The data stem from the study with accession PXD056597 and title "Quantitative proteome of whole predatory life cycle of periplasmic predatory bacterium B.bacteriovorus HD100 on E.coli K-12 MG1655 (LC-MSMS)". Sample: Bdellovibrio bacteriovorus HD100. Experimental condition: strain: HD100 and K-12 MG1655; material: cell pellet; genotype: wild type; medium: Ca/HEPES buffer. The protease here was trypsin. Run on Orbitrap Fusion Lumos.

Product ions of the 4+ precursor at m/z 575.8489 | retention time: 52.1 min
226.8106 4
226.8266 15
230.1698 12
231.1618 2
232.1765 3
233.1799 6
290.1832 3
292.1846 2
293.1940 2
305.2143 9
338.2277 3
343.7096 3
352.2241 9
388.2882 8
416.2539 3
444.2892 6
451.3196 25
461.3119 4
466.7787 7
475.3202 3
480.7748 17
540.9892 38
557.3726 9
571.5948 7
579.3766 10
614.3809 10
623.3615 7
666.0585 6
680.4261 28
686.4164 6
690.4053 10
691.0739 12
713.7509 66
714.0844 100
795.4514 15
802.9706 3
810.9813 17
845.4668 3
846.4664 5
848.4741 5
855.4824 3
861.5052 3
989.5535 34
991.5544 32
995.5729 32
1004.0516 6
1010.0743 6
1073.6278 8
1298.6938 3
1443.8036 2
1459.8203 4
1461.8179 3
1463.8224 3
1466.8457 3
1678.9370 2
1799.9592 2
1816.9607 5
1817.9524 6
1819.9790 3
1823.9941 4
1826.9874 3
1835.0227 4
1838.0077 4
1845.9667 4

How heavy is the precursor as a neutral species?
2299.366 Da [(m/z − 1.00728) × 4].

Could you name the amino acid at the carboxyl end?
K, that is, lysine.

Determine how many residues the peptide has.
Its length is 11 residues.

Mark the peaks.
b8 3+ 540.99, y3 680.43, y1 451.32, b5 2+ 480.77, b8 2+ 810.98, y4 795.45, y2 579.38, y5 2+ 614.38, b3 2+ 352.22, whole tag 305.21, b2-NH3 557.37, b6 1073.63, precursor-NH3 4+ 571.59, b3-NH3 686.42, b1 461.31, y9-NH3 2+ 855.48, b9 2+ 861.51, b4 2+ 416.25, b3-NH3 2+ 343.71, b1 2+ 231.16

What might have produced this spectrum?
1. [TMTpro]-RLEQEIK[TMTpro]DTQK[TMTpro] [99%]

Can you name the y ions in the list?
y1, y2, y3, y4 and y5.